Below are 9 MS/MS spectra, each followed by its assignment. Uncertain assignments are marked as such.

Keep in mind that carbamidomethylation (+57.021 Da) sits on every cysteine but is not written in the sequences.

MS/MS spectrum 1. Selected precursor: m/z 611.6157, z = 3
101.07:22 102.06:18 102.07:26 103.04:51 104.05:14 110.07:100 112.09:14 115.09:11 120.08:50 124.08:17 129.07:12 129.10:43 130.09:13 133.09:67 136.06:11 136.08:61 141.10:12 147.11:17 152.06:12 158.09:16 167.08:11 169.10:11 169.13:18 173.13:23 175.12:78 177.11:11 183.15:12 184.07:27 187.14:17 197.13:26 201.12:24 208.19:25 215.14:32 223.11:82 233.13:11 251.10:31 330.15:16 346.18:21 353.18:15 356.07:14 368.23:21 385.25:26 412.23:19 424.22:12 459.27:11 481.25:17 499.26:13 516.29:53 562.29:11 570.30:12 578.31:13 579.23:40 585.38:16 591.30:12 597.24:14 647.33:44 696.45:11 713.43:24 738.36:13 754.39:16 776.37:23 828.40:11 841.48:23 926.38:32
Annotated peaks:
* 102.06 = Imm-E
* 104.05 = Imm-M
* 112.09 = Imm-R-NH3
* 136.08 = Imm-Y
* 158.09 = y1-NH3
* 175.12 = y1
* 346.18 = y3
* 412.23 = b4-H3PO4
* 459.27 = y4
* 499.26 = b5-H3PO4
* 516.29 = y5
* 579.23 = b5-H2O
* 597.24 = b5
* 647.33 = y6
* 776.37 = y7
* 926.38 = b8-H2O
Hits:
  RSS(ph)VSPYSLEMGLGNR, probability 50%
  RS(ph)SVSPYSLEMGLGNR, probability 40%
  RSSVS(ph)PYSLEMGLGNR, probability 10%
Localization is not certain.

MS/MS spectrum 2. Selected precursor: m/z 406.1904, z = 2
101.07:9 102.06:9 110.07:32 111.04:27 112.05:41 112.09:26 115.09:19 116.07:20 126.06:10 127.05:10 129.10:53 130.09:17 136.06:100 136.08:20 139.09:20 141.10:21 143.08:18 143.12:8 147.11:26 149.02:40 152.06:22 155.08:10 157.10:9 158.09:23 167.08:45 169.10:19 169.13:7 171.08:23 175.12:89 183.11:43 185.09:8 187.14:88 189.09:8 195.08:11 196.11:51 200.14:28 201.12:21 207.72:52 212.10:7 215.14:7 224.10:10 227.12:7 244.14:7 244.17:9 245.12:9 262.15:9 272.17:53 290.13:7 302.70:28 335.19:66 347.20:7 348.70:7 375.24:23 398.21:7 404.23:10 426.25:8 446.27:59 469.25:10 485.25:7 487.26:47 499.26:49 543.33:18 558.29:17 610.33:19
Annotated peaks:
* 112.09 = Imm-R-NH3
* 158.09 = y1-NH3
* 171.08 = b2-H3PO4
* 175.12 = y1
* 244.14 = y2-H2O
* 245.12 = y2-NH3
* 262.15 = y2
* 272.17 = y5(2+)
* 375.24 = y3
* 446.27 = y4
* 543.33 = y5
Hits:
  TS(ph)PAISR, probability 90%
  T(ph)SPAISR, probability 10%
Localization is not certain.
Monoisotopic mass: 810.3637 Da
Stretches of unproven order: T1-S2

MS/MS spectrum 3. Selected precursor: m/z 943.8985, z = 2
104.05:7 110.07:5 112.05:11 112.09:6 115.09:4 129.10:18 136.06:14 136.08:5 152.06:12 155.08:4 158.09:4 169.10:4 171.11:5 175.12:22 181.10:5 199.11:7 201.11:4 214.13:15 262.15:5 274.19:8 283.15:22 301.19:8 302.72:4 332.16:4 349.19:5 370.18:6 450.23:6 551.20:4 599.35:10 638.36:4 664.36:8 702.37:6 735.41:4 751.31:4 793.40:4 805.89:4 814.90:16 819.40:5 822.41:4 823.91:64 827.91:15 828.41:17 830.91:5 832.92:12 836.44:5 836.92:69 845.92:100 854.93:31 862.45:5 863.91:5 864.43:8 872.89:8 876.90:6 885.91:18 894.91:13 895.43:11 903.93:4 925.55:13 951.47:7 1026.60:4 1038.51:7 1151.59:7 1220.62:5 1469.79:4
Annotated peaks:
* 112.09 = Imm-R-NH3
* 158.09 = y1-NH3
* 175.12 = y1
* 214.13 = b2
* 262.15 = y2
* 283.15 = b3-H3PO4
* 332.16 = y3-NH3
* 349.19 = y3
* 370.18 = b4-H3PO4
* 450.23 = y4
* 551.20 = b5-H2O
* 664.36 = y6
* 751.31 = b7-H3PO4
* 793.40 = y7
* 894.91 = p-H3PO4(2+)
* 951.47 = y9
* 1038.51 = y10
* 1151.59 = y11
* 1220.62 = y12-H3PO4
Hits:
  RGS(ph)STS(ph)LSSAETLTSSR, probability 45%
  RGS(ph)ST(ph)SLSSAETLTSSR, probability 20%
  RGSS(ph)TS(ph)LSSAETLTSSR, probability 10%
  RGSS(ph)T(ph)SLSSAETLTSSR, probability 5%
Localization is not certain.

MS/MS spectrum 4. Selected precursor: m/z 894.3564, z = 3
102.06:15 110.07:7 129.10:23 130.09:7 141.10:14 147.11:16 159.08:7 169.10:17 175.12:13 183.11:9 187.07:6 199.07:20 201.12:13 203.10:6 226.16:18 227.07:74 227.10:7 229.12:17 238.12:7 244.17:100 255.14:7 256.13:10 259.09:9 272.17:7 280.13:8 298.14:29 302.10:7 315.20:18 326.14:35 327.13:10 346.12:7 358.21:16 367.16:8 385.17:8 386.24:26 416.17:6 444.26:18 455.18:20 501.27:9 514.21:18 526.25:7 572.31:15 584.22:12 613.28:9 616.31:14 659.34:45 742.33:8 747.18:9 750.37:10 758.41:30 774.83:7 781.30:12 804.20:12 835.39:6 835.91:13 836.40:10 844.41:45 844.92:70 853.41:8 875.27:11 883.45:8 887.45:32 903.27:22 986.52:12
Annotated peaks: no assignments
Hits: unidentified

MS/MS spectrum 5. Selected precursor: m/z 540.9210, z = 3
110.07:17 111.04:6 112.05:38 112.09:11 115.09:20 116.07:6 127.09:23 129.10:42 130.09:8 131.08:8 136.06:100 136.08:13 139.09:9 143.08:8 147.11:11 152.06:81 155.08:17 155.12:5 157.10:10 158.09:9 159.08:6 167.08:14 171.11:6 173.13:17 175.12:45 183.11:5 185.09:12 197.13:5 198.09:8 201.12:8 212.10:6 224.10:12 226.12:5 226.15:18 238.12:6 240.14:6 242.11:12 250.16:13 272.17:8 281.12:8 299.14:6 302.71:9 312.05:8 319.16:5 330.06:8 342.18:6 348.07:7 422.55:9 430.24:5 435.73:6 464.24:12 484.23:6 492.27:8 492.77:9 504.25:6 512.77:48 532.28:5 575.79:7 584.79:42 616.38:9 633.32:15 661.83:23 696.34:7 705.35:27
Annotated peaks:
* 112.09 = Imm-R-NH3
* 158.09 = y1-NH3
* 173.13 = a2
* 175.12 = y1
* 183.11 = b2-H2O
* 201.12 = b2
* 212.10 = internal GPG
* 224.10 = internal SGP-H2O
* 240.14 = b3-H2O
* 242.11 = internal SGP
* 250.16 = y4(2+)
* 299.14 = internal GPSG
* 435.73 = y9-H3PO4(2+)
* 464.24 = y10-H3PO4(2+)
* 512.77 = y11-H3PO4(2+)
* 584.79 = y13-H3PO4(2+)
* 633.32 = y14-H3PO4(2+)
* 661.83 = y15-H3PO4(2+)
* 705.35 = y16-H3PO4(2+)
Hits:
  LSGPSGPGGSSAS(ph)PARR, probability 65%
  LSGPSGPGGS(ph)SASPARR, probability 15%
  LSGPSGPGGSS(ph)ASPARR, probability 15%
Localization is not certain.

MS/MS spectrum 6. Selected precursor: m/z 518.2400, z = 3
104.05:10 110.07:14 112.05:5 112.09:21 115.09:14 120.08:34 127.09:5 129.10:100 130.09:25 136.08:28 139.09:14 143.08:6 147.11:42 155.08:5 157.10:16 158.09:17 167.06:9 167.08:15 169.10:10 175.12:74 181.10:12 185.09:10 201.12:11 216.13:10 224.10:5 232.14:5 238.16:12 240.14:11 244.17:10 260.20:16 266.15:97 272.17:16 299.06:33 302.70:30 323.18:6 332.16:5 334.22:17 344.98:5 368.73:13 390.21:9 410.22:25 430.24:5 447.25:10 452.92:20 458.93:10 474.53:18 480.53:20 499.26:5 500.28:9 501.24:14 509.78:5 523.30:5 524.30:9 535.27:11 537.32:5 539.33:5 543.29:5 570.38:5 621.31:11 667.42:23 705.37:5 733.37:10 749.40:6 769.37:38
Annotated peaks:
* 112.09 = Imm-R-NH3
* 129.10 = y1-H2O
* 130.09 = y1-NH3
* 147.11 = y1
* 167.08 = b2-H3PO4
* 244.17 = y2
* 323.18 = b3-H3PO4
* 334.22 = y6(2+)
* 368.73 = y7-H3PO4(2+)
* 410.22 = b4-H3PO4
* 570.38 = y5
* 621.31 = b6-H3PO4
* 667.42 = y6
Hits:
  S(ph)PRSPNS(ph)PLRGPK, probability 65%
  SPRS(ph)PNS(ph)PLRGPK, probability 35%
Localization is not certain.

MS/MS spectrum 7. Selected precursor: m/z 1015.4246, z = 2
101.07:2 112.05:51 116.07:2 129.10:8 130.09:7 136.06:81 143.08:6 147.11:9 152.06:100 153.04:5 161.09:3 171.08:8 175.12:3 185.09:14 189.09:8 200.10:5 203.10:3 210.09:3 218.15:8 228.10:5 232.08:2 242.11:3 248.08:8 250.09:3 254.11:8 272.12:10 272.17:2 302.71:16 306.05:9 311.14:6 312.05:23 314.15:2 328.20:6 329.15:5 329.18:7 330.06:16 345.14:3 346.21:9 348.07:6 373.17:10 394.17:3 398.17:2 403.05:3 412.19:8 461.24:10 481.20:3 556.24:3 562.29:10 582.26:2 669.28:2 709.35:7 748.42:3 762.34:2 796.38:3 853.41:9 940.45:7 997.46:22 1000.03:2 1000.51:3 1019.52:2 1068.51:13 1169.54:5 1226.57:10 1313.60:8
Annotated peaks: no assignments
Hits: no peptide assigned

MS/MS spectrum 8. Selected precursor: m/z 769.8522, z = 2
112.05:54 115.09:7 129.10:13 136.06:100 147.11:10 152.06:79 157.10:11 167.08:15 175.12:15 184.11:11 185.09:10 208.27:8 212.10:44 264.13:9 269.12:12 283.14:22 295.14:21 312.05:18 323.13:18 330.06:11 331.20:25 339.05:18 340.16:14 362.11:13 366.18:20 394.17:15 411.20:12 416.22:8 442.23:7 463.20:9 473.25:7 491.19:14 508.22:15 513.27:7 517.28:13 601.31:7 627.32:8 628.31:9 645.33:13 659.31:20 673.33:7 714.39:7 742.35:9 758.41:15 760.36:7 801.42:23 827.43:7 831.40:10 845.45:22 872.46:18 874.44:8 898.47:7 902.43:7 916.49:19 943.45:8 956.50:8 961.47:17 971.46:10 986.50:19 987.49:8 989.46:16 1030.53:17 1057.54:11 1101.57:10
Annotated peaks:
* 175.12 = y1
* 269.12 = internal GPN
* 283.14 = internal PNA
* 323.13 = b4-NH3
* 340.16 = b4
* 394.17 = b5-NH3
* 411.20 = b5
* 416.22 = y4-H3PO4
* 463.20 = y8-H2O(2+)
* 508.22 = b6-NH3
* 517.28 = y5-H3PO4
* 645.33 = y6-H3PO4
* 758.41 = y7-H3PO4
* 845.45 = y8-H3PO4
* 916.49 = y9-H3PO4
* 943.45 = y8
* 1030.53 = y10-H3PO4
* 1101.57 = y11-H3PO4
Hits:
  AGPNANASIQTATS(ph)R, probability 65%
  AGPNANASIQTAT(ph)SR, probability 25%
  AGPNANASIQT(ph)ATSR, probability 5%
Localization is not certain.

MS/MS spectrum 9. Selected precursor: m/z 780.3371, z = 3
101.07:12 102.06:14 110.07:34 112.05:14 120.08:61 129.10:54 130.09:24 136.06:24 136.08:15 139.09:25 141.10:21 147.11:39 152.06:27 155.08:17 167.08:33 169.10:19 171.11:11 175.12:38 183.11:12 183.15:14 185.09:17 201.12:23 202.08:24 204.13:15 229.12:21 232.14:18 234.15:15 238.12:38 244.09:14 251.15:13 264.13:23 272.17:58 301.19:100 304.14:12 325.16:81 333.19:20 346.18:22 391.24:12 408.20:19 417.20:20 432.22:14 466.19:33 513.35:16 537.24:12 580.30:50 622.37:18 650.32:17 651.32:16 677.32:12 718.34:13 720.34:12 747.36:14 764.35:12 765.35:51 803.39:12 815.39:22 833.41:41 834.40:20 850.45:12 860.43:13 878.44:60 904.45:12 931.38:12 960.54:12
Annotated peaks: no assignments
Hits: unassigned

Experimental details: The sample comes from Neurospora crassa. The experiment used Q Exactive as its mass spectrometer.